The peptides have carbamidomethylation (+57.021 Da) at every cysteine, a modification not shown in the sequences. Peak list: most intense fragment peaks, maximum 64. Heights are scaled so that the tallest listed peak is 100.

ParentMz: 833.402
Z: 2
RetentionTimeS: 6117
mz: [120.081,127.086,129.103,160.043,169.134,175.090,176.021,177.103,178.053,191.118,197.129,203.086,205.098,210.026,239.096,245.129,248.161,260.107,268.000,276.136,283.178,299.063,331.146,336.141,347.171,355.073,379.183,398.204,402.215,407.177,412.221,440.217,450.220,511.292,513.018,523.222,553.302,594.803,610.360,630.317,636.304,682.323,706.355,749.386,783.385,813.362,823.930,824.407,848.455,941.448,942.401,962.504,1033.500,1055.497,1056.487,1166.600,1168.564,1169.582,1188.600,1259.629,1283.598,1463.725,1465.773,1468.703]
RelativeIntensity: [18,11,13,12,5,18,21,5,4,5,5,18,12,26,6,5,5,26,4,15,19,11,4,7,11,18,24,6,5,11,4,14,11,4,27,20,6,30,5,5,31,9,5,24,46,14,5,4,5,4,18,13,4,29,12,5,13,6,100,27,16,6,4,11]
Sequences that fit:
* AMGFAPENVILCDTK	0.99
Chemical formula: C72H116N18O23S2 | Explained intensity: 52% | Bond coverage: 10 of 14 | Neutral mass: 1664.789 Da | Residues the ladder does not order: A1-M2, P6-E7, C12-D13, T14-K15
Fragment ions: 120.081 [F immonium], 129.103 [y_1-H2O], 175.090 [a_2], 177.103 [internal GF-CO], 203.086 [b_2], 205.098 [internal GF], 248.161 [y_2], 260.107 [b_3], 276.136 [internal GFA], 336.141 [internal MGF], 379.183 [a_4], 407.177 [b_4], 440.217 [internal PENV], 523.222 [y_4], 553.302 [internal PENVI], 594.803 [y_10^2], 630.317 [y_11^2], 636.304 [y_5], 749.386 [y_6], 824.407 [p-H2O^2], 848.455 [y_7], 962.504 [y_8], 1188.600 [y_10], 1259.629 [y_11], 1463.725 [y_13]
Apparently also in the isolation window: VPGKDIIEMYENTR (2+), giving 197.129 [b_2], 610.360 [b_6], 682.323 [y_5], 813.362 [y_6], 942.401 [y_7], 1168.564 [y_9], 1283.598 [y_10]

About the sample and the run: The peptides come from proteins digested with trypsin. Data acquired on Q Exactive.